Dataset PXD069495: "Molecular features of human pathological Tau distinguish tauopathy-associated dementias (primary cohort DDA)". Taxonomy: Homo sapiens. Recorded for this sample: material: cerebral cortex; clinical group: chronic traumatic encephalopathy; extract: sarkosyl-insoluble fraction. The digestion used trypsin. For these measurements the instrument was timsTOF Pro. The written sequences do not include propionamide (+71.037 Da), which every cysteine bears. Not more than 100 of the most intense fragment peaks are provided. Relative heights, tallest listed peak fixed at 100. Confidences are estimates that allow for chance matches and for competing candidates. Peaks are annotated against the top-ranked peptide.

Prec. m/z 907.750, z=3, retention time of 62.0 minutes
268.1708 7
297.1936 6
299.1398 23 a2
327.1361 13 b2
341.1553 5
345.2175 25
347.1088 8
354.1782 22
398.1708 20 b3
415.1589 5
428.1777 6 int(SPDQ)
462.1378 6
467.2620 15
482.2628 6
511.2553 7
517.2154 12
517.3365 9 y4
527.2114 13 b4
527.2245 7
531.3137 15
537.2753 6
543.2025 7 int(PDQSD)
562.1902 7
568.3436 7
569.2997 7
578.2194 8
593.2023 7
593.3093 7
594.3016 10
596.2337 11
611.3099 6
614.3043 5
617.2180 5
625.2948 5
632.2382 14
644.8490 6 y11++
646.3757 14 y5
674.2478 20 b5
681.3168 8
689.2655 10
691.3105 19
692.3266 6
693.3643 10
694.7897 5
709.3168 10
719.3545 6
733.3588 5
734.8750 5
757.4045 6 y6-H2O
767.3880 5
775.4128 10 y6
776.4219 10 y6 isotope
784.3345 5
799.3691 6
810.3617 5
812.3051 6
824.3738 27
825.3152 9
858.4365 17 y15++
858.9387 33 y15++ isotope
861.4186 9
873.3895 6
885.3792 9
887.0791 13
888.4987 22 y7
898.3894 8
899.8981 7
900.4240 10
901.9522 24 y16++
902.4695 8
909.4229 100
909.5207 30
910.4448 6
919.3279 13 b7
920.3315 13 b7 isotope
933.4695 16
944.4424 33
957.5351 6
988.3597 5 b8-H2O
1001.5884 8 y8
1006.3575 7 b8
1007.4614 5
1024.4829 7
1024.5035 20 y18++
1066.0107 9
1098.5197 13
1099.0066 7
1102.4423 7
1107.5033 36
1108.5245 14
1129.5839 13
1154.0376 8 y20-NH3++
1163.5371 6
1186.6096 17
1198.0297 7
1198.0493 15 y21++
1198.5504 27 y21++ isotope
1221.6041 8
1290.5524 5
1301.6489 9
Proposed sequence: YYAEM(+15.99)CASPDQSDTALLEEELKK
Match probability: 99%
Mods: oxidation on M5
Molecular formula: C116H181N27O44S2
Theoretical neutral mass: 2720.2197 Da
Explained intensity: 31%
Measured neutral mass: 2720.228 Da